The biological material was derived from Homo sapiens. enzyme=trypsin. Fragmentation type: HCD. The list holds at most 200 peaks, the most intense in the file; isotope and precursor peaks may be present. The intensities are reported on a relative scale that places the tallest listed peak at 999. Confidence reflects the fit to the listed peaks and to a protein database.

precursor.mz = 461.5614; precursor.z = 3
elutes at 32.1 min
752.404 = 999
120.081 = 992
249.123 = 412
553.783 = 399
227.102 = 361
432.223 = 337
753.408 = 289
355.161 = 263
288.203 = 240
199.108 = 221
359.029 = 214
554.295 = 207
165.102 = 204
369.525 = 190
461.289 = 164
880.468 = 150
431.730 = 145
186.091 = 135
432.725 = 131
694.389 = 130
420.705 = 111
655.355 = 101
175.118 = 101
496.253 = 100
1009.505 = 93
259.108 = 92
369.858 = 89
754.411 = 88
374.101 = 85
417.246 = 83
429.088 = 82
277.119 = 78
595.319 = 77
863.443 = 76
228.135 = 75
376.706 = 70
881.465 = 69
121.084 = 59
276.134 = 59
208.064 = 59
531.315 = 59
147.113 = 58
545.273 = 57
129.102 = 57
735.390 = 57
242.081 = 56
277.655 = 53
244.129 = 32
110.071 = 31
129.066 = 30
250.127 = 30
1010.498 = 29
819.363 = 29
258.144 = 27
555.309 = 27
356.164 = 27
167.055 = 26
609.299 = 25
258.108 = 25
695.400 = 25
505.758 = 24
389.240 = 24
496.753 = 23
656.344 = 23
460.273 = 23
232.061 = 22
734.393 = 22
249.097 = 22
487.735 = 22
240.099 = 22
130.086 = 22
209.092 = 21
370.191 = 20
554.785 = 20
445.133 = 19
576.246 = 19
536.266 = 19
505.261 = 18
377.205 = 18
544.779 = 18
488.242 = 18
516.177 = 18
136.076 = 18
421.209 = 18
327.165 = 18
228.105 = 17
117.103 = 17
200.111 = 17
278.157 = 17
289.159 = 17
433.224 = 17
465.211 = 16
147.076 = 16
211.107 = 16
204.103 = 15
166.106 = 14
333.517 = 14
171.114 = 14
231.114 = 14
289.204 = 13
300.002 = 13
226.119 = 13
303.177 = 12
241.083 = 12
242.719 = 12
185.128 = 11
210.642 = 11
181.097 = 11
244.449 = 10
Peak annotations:
110.071,imm(H)
120.081,imm(F)
121.084,imm(F) isotope
171.114,int. PT-CO
175.118,y1
181.097,int. PT-H2O
199.108,int. PT
200.111,int. PT isotope
226.119,int. QP
227.102,int. Q(deam)P
228.105,int. Q(deam)P isotope
240.099,int. EQ-H2O
249.123,a2
250.127,a2 isotope
258.108,int. EQ
259.108,b2-H2O
277.119,b2
277.655,y4 2+
278.157,y4 2+ isotope
288.203,y2
289.204,y2 isotope
327.165,int. QPT
355.161,int. PEQ
356.164,int. PEQ isotope
369.525,y9 3+
369.858,y9 3+ isotope
370.191,y9 3+ 2nd isotope
376.706,y6 2+
377.205,y6 2+ isotope
417.246,y3
431.730,y7-H2O 2+
432.223,y7-NH3 2+
432.725,y7-NH3 2+ isotope
433.224,y7-NH3 2+ 2nd isotope
465.211,int. PTHE
496.253,y8-H2O 2+
496.753,y8-H2O 2+ isotope
505.261,y8 2+
544.779,y9-H2O 2+
545.273,y9-NH3 2+
553.783,y9 2+
609.299,y10-H2O 2+
655.355,y5
734.393,y6-H2O
752.404,y6
753.408,y6 isotope
754.411,y6 2nd isotope
863.443,y7-NH3
880.468,y7
881.465,y7 isotope
1009.505,y8
Peptide candidates:
1. FQ(deam)PEQPTHEIR, 95%
Mods: deamidation on Q2
Elemental formula: C61H91N17O20
Precursor error: -0.2 ppm
Intensity explained: 72%
Cleavages seen: 9 of 10
Protein: Testis-specific serine/threonine-protein kinase 4 (TSSK4, Q6SA08)
Protein positions: 296-306
Taxon: Homo sapiens
Order not fixed by the main ion series: F1-Q2